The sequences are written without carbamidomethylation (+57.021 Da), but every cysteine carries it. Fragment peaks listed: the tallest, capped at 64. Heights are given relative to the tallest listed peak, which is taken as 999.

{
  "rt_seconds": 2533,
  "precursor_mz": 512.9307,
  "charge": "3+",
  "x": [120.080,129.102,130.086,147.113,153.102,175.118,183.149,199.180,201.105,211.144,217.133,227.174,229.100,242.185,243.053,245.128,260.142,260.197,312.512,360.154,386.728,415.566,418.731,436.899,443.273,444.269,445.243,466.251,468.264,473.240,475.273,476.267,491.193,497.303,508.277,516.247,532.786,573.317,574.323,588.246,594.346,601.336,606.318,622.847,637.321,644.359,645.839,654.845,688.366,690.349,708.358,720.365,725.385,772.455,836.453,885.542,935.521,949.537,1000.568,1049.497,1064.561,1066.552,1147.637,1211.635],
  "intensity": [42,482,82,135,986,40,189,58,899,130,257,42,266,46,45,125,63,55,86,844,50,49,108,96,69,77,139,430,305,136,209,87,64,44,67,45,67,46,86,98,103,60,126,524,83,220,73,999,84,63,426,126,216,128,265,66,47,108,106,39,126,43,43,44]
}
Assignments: 147.11 (y1); 260.20 (y2); 508.28 (y4); 637.32 (y5); 708.36 (y6); 836.45 (y7); 418.73 (y7^2+); 949.54 (y8); 475.27 (y8^2+); 1064.56 (y9); 532.79 (y9^2+); 1211.64 (y10); 606.32 (y10^2+); 654.85 (y11^2+); 436.90 (y11^3+); 720.37 (y12^2+); 229.10 (b2); 588.25 (b5); 129.10 (y1-18); 130.09 (y1-17); 242.19 (y2-18); 644.36 (y6-64); 690.35 (y6-18); 772.46 (y7-64); 386.73 (y7-64^2+); 885.54 (y8-64); 443.27 (y8-64^2+); 1000.57 (y9-64); 1147.64 (y10-64); 574.32 (y10-64^2+); 622.85 (y11-64^2+); 645.84 (y11-18^2+); 688.37 (y12-64^2+); 201.11 (a2); 360.15 (internal PFD); 473.24 (internal PFDI); 491.19 (internal MPFD); 601.34 (internal PFDIK); 120.08 (Imm-F)
ID: PMPFDIKAEM[Oxidation]TLK
Estimated confidence: 0.99
Close rivals: none in contention
Modified residues: oxidation on M10
Formula: C69H113N15O20S2
Monoisotopic mass: 1535.7728 Da
Share of listed intensity explained: 67%
Backbone bonds with an ion: 11 of 12
Source protein: Carbonyl reductase [NADPH] 3 (CBR3, O75828)
Position in protein: 100-112
Neutral mass: 1535.770 Da
Residues whose order the peaks leave open: M10-T11

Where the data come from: Derived from Homo sapiens. Which fragmentation method? HCD.